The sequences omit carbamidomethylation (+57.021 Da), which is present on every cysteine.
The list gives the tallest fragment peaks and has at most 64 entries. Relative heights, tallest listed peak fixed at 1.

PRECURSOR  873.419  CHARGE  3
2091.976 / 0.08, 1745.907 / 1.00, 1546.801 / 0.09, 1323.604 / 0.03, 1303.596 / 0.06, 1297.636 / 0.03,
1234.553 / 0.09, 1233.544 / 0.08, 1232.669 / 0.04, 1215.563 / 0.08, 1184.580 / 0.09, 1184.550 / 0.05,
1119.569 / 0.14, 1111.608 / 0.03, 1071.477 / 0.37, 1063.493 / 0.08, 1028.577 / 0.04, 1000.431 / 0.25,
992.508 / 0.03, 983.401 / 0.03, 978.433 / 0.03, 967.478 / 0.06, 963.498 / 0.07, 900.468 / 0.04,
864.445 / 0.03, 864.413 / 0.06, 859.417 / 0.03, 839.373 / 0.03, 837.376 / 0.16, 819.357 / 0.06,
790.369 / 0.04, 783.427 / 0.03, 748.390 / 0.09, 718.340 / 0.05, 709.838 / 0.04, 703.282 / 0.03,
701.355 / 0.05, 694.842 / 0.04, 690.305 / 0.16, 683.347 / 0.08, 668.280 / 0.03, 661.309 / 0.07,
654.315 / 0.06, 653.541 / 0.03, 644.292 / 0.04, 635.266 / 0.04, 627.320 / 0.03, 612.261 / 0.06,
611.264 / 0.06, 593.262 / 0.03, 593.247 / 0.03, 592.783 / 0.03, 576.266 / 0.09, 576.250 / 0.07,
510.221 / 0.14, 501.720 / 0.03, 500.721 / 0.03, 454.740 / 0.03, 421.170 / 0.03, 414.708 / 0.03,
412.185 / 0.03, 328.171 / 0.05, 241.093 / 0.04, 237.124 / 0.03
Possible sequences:
  TSSYATGPANLGNSLIAYFNENDAK 99%
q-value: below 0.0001 | Source protein: Dipeptidyl-peptidase (Fjoh_0416, A5FMW8) | Organism: Flavobacterium johnsoniae | Neutral mass: 2617.235 Da | Stretches of unproven order: T1-S2, S3-A5, P8-L11, G12-N13, E21-K25
Marked peaks:
- 1071.477: y9
- 1000.431: y8
- 690.305: y6
- 837.376: y7
- 510.221: b5
- 576.266: y5
- 1234.553: b13
- 1063.493: b11
- 2091.976: y20-NH3
- 1215.563: y23(2+)
- 967.478: y18-NH3(2+)
- 1303.596: b14-H2O
- 611.264: b6
- 819.357: y7-H2O
- 1184.550: y10
- 668.280: b7
- 593.262: b6-H2O
- 983.401: y8-NH3
- 592.783: y10(2+)
- 1297.636: y11
- 421.170: b4-H2O
- 500.721: y8(2+)

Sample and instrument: Species of origin: Flavobacterium johnsoniae. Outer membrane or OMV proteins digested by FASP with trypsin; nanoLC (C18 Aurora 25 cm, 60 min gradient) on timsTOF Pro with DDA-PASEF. Experimental condition: medium: CYE medium. For digestion, trypsin was used. The measurements were made on timsTOF Pro.